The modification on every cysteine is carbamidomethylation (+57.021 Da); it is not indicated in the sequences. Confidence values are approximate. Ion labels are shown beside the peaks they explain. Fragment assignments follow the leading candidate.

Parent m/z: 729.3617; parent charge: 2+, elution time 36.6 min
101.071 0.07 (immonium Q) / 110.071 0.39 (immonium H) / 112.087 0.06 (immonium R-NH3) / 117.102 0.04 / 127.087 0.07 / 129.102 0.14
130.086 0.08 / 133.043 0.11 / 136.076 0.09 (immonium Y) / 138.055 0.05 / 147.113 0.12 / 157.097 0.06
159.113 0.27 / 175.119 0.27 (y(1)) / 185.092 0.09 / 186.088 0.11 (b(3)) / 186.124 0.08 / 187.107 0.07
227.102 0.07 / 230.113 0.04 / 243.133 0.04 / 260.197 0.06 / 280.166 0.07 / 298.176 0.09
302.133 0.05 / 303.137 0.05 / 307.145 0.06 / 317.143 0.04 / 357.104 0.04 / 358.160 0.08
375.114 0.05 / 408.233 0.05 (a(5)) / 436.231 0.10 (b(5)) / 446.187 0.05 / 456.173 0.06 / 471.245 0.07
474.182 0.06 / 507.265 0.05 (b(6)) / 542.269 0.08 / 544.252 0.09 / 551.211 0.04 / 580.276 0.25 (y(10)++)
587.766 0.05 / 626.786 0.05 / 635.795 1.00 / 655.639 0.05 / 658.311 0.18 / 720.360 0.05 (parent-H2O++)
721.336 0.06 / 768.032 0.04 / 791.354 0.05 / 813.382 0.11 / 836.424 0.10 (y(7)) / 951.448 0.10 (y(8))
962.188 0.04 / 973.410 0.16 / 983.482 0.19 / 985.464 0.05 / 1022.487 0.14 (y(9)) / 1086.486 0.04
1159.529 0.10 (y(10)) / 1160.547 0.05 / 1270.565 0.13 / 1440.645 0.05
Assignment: GGALHADAQLYADR [very likely]
Formula: C62H96N20O21
Precursor mass error: +2.0 ppm
Matched intensity: 29%
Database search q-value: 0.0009
Neutral mass: 1456.709 Da
Residues whose order the peaks leave open: G1-A3, A8-D13

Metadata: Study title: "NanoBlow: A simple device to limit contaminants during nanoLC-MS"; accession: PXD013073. Organism: Mus musculus. Recorded for this sample: material: brain tryptic digest; dose: 100 ng peptide injected. Cleavage enzyme: trypsin. Acquisition details: instrument Q Exactive, fragmentation HCD.